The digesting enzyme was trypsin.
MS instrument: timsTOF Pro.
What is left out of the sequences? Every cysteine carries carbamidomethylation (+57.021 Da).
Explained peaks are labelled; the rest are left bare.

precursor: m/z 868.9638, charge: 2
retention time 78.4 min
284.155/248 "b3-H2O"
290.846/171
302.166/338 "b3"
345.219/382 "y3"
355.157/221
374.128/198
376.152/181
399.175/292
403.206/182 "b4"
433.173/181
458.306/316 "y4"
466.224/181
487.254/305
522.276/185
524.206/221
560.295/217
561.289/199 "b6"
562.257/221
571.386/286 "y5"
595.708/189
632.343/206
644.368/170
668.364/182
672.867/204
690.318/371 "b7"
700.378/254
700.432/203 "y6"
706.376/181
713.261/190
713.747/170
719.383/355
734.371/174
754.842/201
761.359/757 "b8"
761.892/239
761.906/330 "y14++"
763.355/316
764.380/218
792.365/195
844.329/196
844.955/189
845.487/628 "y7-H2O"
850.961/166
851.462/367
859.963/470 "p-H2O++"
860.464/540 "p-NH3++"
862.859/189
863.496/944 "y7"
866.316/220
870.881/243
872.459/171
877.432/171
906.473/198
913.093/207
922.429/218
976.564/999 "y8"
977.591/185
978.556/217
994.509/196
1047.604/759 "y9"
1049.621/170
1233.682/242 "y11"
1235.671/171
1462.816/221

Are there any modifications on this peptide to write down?
No, there is none to report.

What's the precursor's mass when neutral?
The expression (m/z − 1.00728) × 2 evaluates to 1735.913 Da.

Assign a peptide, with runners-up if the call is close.
TLSTTGEALYEILGLR (99%)

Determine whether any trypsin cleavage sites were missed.
No, none.